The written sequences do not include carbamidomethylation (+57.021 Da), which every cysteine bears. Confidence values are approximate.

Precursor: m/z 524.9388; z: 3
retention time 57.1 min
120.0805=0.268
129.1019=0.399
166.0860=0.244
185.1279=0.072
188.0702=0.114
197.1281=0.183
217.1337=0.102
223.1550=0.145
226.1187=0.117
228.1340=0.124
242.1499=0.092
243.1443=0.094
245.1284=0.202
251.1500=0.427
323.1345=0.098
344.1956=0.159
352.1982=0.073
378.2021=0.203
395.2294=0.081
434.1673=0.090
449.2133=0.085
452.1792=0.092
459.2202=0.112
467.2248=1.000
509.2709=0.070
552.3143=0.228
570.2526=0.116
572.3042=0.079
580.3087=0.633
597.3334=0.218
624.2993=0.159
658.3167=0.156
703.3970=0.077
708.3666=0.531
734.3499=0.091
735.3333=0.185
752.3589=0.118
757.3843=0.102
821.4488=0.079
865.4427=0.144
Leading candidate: HLTDIQLQDNKTF (very high, 99%)
Chemical formula: C69H109N19O23; Theoretical neutral mass: 1571.7944 Da; Protein match: Phosphatidylinositol-3-phosphatase SAC1 (SACM1L, Q9NTJ5); Taxon: Homo sapiens; Precursor neutral mass: 1571.795 Da; Order taken from the database: H1-L2, K11-T12
Fragment assignments:
120.0805=0.268 "imm(F)"
129.1019=0.399 "?"
166.0860=0.244 "y1"
185.1279=0.072 "?"
188.0702=0.114 "?"
197.1281=0.183 "?"
217.1337=0.102 "?"
223.1550=0.145 "a2"
226.1187=0.117 "?"
228.1340=0.124 "?"
242.1499=0.092 "IQ internal"
243.1443=0.094 "NK internal"
245.1284=0.202 "?"
251.1500=0.427 "b2"
323.1345=0.098 "?"
344.1956=0.159 "NKT internal"
352.1982=0.073 "b3"
378.2021=0.203 "y3-NH3"
395.2294=0.081 "y3"
434.1673=0.090 "?"
449.2133=0.085 "b4-H2O"
452.1792=0.092 "?"
459.2202=0.112 "DNKT internal"
467.2248=1.000 "b4"
509.2709=0.070 "y4"
552.3143=0.228 "a5"
570.2526=0.116 "?"
572.3042=0.079 "?"
580.3087=0.633 "b5"
597.3334=0.218 "?"
624.2993=0.159 "y5"
658.3167=0.156 "?"
703.3970=0.077 "?"
708.3666=0.531 "b6"
734.3499=0.091 "y6-H2O"
735.3333=0.185 "y6-NH3"
752.3589=0.118 "y6"
757.3843=0.102 "?"
821.4488=0.079 "b7"
865.4427=0.144 "y7"

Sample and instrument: The sample is from Homo sapiens. Protein cleavage by chymotrypsin. Note that the data were acquired on Orbitrap Eclipse with HCD fragmentation.